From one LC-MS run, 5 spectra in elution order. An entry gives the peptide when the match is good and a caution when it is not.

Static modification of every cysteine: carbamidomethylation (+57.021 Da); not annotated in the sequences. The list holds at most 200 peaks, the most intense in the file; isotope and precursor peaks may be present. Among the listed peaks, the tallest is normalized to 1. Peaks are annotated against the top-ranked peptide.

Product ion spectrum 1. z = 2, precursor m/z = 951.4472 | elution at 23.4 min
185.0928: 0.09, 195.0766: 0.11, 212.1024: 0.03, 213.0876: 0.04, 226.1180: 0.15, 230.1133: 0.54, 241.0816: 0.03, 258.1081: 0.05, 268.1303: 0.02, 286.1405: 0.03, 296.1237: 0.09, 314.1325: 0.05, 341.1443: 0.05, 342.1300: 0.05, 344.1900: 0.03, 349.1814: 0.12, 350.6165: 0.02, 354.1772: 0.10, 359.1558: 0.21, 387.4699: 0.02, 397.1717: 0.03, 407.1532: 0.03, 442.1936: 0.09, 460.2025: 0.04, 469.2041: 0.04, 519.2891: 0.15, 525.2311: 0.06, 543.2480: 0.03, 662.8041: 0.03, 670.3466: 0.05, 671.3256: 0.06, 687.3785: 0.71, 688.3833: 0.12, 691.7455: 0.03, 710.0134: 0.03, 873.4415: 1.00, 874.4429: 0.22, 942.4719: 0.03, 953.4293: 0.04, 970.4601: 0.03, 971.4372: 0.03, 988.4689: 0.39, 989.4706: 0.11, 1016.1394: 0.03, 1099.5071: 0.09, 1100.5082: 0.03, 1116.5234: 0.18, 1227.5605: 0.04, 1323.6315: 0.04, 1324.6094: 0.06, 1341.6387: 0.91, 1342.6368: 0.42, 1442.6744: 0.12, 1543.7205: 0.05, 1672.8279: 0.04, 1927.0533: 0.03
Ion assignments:
* 349.1814 = y3
* 519.2891 = y5
* 687.3785 = y7
* 873.4415 = y9
* 988.4689 = y10
* 1116.5234 = y11
* 1341.6387 = y13
* 671.3256 = y13²⁺
* 1442.6744 = y14
* 1543.7205 = y15
* 230.1133 = b2
* 359.1558 = b3
* 460.2025 = b4
* 670.3466 = y7-NH3
* 970.4601 = y10-H2O
* 971.4372 = y10-NH3
* 1099.5071 = y11-NH3
* 1227.5605 = y12-NH3
* 1323.6315 = y13-H2O
* 1324.6094 = y13-NH3
* 662.8041 = y13-NH3²⁺
* 212.1024 = b2-H2O
* 213.0876 = b2-NH3
* 341.1443 = b3-H2O
* 342.1300 = b3-NH3
* 442.1936 = b4-H2O
* 226.1180 = internal PQ
* 258.1081 = internal QE
* 354.1772 = internal PQQ
* 469.2041 = internal PQQN[Deamidated]
* 688.3833 = y7 isotope
* 874.4429 = y9 isotope
* 989.4706 = y10 isotope
* 1100.5082 = y11-NH3 isotope
* 1342.6368 = y13 isotope
Best match: TQETTPQQN[Deamidated]GEPAGLSSR, firm, 99%
Error: +1.9 ppm; Bond coverage: 10 of 17; Order taken from the database: T1-Q2, P6-Q7, G10-E11, P12-A13, G14-L15, S16-R18

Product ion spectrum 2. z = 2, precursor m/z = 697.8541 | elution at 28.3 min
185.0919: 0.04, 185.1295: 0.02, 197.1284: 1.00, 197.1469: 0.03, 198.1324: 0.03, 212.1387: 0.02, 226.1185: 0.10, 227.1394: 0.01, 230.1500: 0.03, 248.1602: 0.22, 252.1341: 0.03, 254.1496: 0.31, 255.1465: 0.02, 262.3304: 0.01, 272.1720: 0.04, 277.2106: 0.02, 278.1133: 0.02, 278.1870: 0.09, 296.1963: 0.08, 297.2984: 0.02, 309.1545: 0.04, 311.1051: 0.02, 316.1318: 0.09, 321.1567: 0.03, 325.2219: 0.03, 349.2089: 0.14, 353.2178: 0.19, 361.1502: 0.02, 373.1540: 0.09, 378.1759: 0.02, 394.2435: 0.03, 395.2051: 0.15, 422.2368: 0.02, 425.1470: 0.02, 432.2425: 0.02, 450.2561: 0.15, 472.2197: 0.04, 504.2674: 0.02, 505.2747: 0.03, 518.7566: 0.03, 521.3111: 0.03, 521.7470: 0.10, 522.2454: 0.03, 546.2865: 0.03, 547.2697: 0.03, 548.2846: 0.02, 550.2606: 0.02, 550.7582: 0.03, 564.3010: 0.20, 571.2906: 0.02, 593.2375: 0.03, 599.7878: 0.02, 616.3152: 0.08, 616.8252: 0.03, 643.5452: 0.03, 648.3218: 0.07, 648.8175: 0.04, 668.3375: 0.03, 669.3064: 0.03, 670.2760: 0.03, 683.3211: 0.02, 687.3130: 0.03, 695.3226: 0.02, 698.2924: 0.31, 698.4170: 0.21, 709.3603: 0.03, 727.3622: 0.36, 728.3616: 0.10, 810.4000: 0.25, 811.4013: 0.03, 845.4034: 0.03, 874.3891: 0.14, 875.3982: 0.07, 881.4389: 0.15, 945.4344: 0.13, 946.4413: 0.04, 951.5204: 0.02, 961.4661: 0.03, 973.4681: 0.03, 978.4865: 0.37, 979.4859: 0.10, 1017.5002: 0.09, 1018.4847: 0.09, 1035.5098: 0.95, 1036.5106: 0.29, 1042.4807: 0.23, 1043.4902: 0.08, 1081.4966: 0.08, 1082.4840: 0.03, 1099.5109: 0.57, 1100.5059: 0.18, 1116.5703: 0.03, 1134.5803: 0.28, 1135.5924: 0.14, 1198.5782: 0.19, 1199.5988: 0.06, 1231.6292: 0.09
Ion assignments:
* 248.1602 = y2
* 349.2089 = y3
* 450.2561 = y4
* 564.3010 = y5
* 727.3622 = y6
* 874.3891 = y7
* 1042.4807 = y9
* 521.7470 = y9²⁺
* 1099.5109 = y10
* 550.2606 = y10²⁺
* 1198.5782 = y11
* 599.7878 = y11²⁺
* 648.3218 = y12²⁺
* 197.1284 = b2
* 296.1963 = b3
* 353.2178 = b4
* 521.3111 = b6
* 668.3375 = b7
* 230.1500 = y2-H2O
* 432.2425 = y4-H2O
* 546.2865 = y5-H2O
* 547.2697 = y5-NH3
* 709.3603 = y6-H2O
* 810.4000 = y7-CH4SO
* 881.4389 = y8-CH4SO
* 978.4865 = y9-CH4SO
* 1035.5098 = y10-CH4SO
* 1081.4966 = y10-H2O
* 1082.4840 = y10-NH3
* 1134.5803 = y11-CH4SO
* 1231.6292 = y12-CH4SO
* 616.3152 = y12-CH4SO²⁺
* 278.1870 = b3-H2O
* 325.2219 = a4
* 226.1185 = internal GPA
* 254.1496 = internal PVG
* 278.1133 = internal YN
* 311.1051 = internal M[Oxidation]Y
* 316.1318 = internal PAM[Oxidation]
* 373.1540 = internal GPAM[Oxidation]
* 422.2368 = internal PVGPA
* 425.1470 = internal M[Oxidation]YN
* 593.2375 = internal PAM[Oxidation]YN
* 198.1324 = b2 isotope
* 522.2454 = y9²⁺ isotope
* 550.7582 = y10²⁺ isotope
* 648.8175 = y12²⁺ isotope
* 728.3616 = y6 isotope
* 811.4013 = y7-CH4SO isotope
* 875.3982 = y7 isotope
* 979.4859 = y9-CH4SO isotope
* 1036.5106 = y10-CH4SO isotope
* 1043.4902 = y9 isotope
* 1100.5059 = y10 isotope
* 1135.5924 = y11-CH4SO isotope
Best match: VPVGPAM[Oxidation]YNTTTK, fair, 75%

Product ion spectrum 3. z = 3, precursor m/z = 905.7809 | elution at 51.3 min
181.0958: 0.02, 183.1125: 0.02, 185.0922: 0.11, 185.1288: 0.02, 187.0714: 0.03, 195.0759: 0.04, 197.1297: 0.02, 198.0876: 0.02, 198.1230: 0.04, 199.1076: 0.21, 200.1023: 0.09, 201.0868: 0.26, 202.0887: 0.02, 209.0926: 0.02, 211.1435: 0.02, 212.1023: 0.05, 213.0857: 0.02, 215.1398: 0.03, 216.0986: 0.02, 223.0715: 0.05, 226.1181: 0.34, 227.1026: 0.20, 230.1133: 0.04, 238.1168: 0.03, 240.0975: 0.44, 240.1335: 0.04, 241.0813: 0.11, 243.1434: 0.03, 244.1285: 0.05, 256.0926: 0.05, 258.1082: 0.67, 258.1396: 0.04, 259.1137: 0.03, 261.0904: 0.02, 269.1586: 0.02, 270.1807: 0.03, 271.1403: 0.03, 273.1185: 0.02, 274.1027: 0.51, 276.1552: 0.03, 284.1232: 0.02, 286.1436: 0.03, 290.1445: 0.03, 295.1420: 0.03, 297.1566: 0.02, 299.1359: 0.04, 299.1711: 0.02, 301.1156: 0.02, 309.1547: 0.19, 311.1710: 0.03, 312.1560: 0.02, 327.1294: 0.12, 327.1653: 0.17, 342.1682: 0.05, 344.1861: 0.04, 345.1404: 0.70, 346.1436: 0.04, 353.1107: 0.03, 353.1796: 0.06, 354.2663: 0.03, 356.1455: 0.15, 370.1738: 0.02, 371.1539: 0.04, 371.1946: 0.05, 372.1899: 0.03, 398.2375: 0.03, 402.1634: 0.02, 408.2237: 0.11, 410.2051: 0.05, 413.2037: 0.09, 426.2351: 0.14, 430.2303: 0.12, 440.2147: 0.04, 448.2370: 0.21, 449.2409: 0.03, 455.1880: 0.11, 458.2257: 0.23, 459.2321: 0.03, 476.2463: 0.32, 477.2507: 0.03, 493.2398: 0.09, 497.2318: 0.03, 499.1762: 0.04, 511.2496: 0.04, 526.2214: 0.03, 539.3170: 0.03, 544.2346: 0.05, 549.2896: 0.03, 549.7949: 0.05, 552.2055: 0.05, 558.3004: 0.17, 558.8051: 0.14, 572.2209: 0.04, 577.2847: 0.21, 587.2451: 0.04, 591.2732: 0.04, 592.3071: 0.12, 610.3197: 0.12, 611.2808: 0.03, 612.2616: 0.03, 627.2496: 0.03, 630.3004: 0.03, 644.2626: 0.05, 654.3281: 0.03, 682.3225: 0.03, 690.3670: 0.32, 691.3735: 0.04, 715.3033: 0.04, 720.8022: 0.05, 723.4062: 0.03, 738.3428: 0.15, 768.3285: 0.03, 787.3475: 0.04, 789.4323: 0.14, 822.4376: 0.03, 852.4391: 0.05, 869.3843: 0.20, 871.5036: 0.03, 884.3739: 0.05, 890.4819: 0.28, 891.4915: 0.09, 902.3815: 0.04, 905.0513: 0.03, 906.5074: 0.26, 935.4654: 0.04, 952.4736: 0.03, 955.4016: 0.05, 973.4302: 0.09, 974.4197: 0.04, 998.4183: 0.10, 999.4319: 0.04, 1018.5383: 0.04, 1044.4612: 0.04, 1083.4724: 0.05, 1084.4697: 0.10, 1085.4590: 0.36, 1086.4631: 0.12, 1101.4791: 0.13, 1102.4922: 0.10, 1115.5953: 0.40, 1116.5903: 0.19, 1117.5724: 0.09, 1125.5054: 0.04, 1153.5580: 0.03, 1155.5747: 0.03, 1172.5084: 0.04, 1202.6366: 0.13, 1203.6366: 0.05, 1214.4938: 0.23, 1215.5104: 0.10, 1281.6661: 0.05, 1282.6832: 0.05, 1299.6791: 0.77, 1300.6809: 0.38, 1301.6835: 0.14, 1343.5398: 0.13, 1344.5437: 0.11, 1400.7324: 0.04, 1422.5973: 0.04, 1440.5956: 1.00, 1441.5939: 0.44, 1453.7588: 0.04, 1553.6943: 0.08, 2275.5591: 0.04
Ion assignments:
* 276.1552 = y2
* 448.2370 = y4
* 577.2847 = y5
* 690.3670 = y6
* 789.4323 = y7
* 890.4819 = y8
* 1018.5383 = y9
* 1115.5953 = y10
* 558.3004 = y10²⁺
* 1202.6366 = y11
* 1299.6791 = y12
* 1400.7324 = y13
* 274.1027 = b3
* 345.1404 = b4
* 458.2257 = b5
* 902.3815 = b10
* 973.4302 = b11
* 1044.4612 = b12
* 1101.4791 = b13
* 1172.5084 = b14
* 258.1396 = y2-H2O
* 430.2303 = y4-H2O
* 549.2896 = y10-H2O²⁺
* 549.7949 = y10-NH3²⁺
* 1281.6661 = y12-H2O
* 1453.7588 = y14-H2O
* 256.0926 = b3-H2O
* 327.1294 = b4-H2O
* 440.2147 = b5-H2O
* 497.2318 = b6-H2O
* 611.2808 = b7-H2O
* 612.2616 = b7-NH3
* 884.3739 = b10-H2O
* 955.4016 = b11-H2O
* 1083.4724 = b13-H2O
* 1084.4697 = b13-NH3
* 200.1023 = internal AAG
* 212.1023 = internal GTA-H2O
* 226.1181 = internal TAA-H2O
* 230.1133 = internal GTA
* 240.0975 = internal GEA-H2O
* 244.1285 = internal TAA
* 258.1082 = internal GEA
* 271.1403 = internal AAGA
* 309.1547 = internal PQT-H2O
* 327.1653 = internal PQT
* 371.1946 = internal GEAI
* 410.2051 = internal PSPQ
* 426.2351 = internal PQTV
* 511.2496 = internal PSPQT
* 539.3170 = internal PQTVI
* 610.3197 = internal PSPQTV
* 259.1137 = internal GEA isotope
* 346.1436 = b4 isotope
* 449.2409 = y4 isotope
* 459.2321 = b5 isotope
* 558.8051 = y10²⁺ isotope
* 691.3735 = y6 isotope
* 891.4915 = y8 isotope
* 1102.4922 = b13 isotope
* 1116.5903 = y10 isotope
* 1203.6366 = y11 isotope
* 1300.6809 = y12 isotope
* 1301.6835 = y12 2nd isotope
Best match: SGEAIGNN[Deamidated]GTAAGAAATPSPQTVIETAEK via the M+1 peak, fair, 75%; SGEAIGN[Deamidated]NGTAAGAAATPSPQTVIETAEK via the M+1 peak, speculative, 10%

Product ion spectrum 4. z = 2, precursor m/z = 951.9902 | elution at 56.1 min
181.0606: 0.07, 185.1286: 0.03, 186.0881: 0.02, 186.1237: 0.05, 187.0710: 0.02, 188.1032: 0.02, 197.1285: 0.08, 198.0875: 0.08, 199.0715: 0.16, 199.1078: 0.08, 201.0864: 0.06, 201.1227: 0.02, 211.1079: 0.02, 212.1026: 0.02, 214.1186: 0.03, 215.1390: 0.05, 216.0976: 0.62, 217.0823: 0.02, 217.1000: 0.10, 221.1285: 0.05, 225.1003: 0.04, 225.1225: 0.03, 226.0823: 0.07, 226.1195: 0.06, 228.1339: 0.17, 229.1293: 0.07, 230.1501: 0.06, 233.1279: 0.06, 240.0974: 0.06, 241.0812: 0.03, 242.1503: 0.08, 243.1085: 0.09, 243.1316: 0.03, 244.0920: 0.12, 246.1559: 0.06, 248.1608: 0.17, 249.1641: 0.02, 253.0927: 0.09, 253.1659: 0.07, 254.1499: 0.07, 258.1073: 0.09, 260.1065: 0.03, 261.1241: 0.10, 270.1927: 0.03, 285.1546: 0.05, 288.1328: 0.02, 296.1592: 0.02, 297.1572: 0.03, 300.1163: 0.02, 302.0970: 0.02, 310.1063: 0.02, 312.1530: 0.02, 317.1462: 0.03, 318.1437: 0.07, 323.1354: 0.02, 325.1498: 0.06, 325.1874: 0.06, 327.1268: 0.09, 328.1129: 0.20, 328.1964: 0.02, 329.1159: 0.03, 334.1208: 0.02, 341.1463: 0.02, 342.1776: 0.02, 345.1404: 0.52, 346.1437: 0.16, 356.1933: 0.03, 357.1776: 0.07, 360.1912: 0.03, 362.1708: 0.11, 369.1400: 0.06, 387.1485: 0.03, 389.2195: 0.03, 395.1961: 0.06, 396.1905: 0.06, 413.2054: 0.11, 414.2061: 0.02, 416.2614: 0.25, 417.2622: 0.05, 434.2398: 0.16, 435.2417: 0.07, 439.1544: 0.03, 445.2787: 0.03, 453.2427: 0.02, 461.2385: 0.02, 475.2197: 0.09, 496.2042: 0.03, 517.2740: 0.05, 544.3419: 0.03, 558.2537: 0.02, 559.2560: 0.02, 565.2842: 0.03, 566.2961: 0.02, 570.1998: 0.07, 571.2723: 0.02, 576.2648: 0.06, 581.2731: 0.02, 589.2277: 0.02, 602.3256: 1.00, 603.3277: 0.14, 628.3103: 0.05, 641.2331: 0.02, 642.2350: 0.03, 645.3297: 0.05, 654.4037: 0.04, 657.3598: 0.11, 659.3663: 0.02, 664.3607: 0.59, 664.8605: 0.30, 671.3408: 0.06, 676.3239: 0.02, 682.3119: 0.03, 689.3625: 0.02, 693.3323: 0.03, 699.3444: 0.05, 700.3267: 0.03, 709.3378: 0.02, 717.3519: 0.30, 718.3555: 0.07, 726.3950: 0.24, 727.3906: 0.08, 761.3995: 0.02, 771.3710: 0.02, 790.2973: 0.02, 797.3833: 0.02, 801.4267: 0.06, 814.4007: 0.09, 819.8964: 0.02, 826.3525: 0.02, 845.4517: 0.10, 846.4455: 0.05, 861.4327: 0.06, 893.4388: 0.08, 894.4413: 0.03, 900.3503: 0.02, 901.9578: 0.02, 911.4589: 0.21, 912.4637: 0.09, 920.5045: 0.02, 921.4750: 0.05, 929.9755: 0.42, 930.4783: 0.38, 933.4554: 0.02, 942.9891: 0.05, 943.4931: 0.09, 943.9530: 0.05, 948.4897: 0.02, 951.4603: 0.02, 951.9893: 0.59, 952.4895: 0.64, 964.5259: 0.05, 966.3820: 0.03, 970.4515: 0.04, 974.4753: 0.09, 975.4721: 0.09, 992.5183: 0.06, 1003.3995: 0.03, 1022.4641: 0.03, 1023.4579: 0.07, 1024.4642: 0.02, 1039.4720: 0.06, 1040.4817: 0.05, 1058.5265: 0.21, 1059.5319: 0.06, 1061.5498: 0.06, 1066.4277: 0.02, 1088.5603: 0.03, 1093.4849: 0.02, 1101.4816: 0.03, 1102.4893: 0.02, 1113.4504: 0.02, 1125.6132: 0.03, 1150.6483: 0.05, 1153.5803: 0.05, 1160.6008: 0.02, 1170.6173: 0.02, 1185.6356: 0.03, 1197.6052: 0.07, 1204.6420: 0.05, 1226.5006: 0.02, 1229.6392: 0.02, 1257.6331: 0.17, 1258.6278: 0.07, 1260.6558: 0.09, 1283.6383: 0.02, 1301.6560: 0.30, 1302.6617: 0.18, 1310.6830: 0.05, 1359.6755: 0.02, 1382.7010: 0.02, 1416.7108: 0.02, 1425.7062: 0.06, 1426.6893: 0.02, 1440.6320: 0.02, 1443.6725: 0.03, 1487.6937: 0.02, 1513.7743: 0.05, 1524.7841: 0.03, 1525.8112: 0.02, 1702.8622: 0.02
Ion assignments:
* 246.1559 = y2
* 416.2614 = y4
* 602.3256 = y6
* 717.3519 = y7
* 814.4007 = y8
* 911.4589 = y9
* 1058.5265 = y10
* 664.3607 = y12²⁺
* 199.1078 = b2
* 362.1708 = b3
* 461.2385 = b4
* 576.2648 = b5
* 845.4517 = b7
* 992.5183 = b8
* 1301.6560 = b11
* 229.1293 = y2-NH3
* 328.1964 = y3-NH3
* 699.3444 = y7-H2O
* 700.3267 = y7-NH3
* 797.3833 = y8-NH3
* 893.4388 = y9-H2O
* 1197.6052 = y11-NH3
* 1310.6830 = y12-NH3
* 1425.7062 = y13-NH3
* 1524.7841 = y14-NH3
* 558.2537 = b5-H2O
* 671.3408 = b6-H2O
* 1283.6383 = b11-H2O
* 771.3710 = b14-NH3²⁺
* 964.5259 = a8
* 942.9891 = prec-H2O²⁺
* 951.9893 = prec²⁺
* 240.0974 = internal GEA-H2O
* 242.1503 = internal AVA
* 258.1073 = internal GEA
* 302.0970 = internal N[Deamidated]GE
* 357.1776 = internal GEAV
* 360.1912 = internal PYV
* 417.2622 = internal LRF
* 475.2197 = internal PYVD
* 496.2042 = internal PPN[Deamidated]GE
* 603.3277 = y6 isotope
* 664.8605 = y12²⁺ isotope
* 718.3555 = y7 isotope
* 894.4413 = y9-H2O isotope
* 912.4637 = y9 isotope
* 943.4931 = prec-H2O²⁺ isotope
* 952.4895 = prec²⁺ isotope
* 1059.5319 = y10 isotope
* 1302.6617 = b11 isotope
Best match: TPYVDLRFPPN[Deamidated]GEAVAR, firm, 99%
Error: +1.2 ppm; Bond coverage: 11 of 16; Order taken from the database: T1-P2, L6-R7, G12-E13, A14-V15, A16-R17

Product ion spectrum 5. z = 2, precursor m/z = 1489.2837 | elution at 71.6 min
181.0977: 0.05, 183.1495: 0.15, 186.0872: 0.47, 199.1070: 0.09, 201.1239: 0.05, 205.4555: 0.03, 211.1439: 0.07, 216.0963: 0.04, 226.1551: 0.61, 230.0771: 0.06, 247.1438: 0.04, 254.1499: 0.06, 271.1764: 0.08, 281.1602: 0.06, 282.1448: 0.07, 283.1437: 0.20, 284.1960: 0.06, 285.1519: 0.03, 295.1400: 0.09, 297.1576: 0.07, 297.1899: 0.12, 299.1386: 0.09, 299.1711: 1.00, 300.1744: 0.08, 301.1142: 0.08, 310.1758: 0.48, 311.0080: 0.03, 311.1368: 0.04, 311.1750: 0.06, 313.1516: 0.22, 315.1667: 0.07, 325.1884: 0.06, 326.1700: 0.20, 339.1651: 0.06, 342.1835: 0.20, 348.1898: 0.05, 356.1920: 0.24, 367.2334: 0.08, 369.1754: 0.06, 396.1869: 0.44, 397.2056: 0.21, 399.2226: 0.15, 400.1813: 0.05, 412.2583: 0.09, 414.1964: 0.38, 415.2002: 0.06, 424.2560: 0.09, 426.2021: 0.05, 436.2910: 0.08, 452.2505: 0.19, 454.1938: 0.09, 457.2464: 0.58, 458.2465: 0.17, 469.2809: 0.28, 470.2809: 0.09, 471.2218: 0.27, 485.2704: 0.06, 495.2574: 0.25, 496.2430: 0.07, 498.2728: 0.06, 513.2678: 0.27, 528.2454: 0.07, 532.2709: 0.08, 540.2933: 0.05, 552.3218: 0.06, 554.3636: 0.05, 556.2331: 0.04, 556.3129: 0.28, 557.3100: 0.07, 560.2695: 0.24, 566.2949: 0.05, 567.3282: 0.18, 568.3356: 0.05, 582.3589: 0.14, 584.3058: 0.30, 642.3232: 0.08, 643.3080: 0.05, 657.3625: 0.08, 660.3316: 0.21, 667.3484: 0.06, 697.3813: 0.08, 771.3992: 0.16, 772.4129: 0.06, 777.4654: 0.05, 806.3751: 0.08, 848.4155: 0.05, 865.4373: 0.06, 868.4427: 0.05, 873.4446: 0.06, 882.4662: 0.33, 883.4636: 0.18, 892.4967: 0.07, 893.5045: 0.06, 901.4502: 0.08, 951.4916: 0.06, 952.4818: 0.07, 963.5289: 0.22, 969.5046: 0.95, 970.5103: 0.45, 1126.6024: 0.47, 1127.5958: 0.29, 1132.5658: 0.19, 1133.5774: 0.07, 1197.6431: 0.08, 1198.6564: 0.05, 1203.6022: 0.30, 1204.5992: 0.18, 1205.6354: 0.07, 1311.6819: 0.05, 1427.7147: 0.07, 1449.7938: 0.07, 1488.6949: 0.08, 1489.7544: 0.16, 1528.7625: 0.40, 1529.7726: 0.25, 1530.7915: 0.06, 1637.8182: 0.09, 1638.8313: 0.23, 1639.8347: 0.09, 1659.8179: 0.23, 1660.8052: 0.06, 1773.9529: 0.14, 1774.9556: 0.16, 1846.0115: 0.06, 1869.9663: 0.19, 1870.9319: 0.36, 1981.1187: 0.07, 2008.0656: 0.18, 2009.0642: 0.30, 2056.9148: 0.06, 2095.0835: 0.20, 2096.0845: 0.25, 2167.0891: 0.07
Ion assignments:
* 310.1758 = y2
* 457.2464 = y3
* 556.3129 = y4
* 657.3625 = y5
* 771.3992 = y6
* 969.5046 = y8
* 1132.5658 = y9
* 1203.6022 = y10
* 1528.7625 = y13
* 1659.8179 = y14
* 1869.9663 = y16
* 2095.0835 = y18
* 186.0872 = b2
* 299.1711 = b3
* 412.2583 = b4
* 469.2809 = b5
* 582.3589 = b6
* 697.3813 = b7
* 882.4662 = b9
* 1773.9529 = b17
* 2008.0656 = b19
* 951.4916 = y8-H2O
* 952.4818 = y8-NH3
* 281.1602 = b3-H2O
* 282.1448 = b3-NH3
* 452.2505 = b5-NH3
* 865.4373 = b9-NH3
* 271.1764 = a3
* 554.3636 = a6
* 181.0977 = internal PT-H2O
* 183.1495 = internal PI-CO
* 199.1070 = internal PT
* 201.1239 = internal TV
* 211.1439 = internal PI
* 216.0963 = internal TN
* 226.1551 = internal PK
* 230.0771 = internal DN
* 247.1438 = internal VF
* 283.1437 = internal FY-CO
* 284.1960 = internal ILG
* 295.1400 = internal PTN-H2O
* 297.1576 = internal NTV-H2O
* 297.1899 = internal APK
* 301.1142 = internal DNA
* 311.1368 = internal FY
* 313.1516 = internal PTN
* 315.1667 = internal NTV
* 326.1700 = internal PLD
* 342.1835 = internal PIM
* 348.1898 = internal TVF
* 397.2056 = internal PLDA
* 399.2226 = internal LGID
* 400.1813 = internal GIDN
* 414.1964 = internal IDNA
* 436.2910 = internal PKPI
* 470.2809 = internal KPIM
* 513.2678 = internal PTNTV
* 552.3218 = internal PIMPL
* 560.2695 = internal PLDAY
* 567.3282 = internal PKPIM
* 660.3316 = internal PTNTVF
* 667.3484 = internal PIMPLD
* 300.1744 = b3 isotope
* 415.2002 = internal IDNA isotope
* 458.2465 = y3 isotope
* 568.3356 = internal PKPIM isotope
* 883.4636 = b9 isotope
* 970.5103 = y8 isotope
* 1133.5774 = y9 isotope
* 1204.5992 = y10 isotope
* 1529.7726 = y13 isotope
* 1774.9556 = b17 isotope
* 2009.0642 = b19 isotope
* 2096.0845 = y18 isotope
Best match: NAILGIDNAPKPIMPLDAYPTNTVFYK via the M+1 peak, firm, 99%
Bond coverage: 18 of 26; Order taken from the database: N1-A2, N8-A9, P10-K11, P12-I13, P15-D17, P20-T21, Y26-K27

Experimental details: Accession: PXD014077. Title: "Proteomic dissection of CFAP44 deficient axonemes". Species of origin: Leishmania mexicana MHOM/GT/2001/U1103. The study asks how loss of the axonemal protein CFAP44 changes the protein composition of the Leishmania mexicana flagellar axoneme. Flagellar skeletons were purified from CFAP44 knockout promastigotes and the parental Cas9 T7 line and compared by label-free quantitative proteomics. Experimental condition: strain: MHOM/GT/2001/U1103 Cas9 T7; material: flagellar skeletons (axonemes) of promastigotes; genotype: parental (Cas9 T7); extract: detergent- and salt-insoluble flagellar skeleton fraction. enzyme=trypsin. Mass spectrometer: Q Exactive. Fragmentation method: HCD.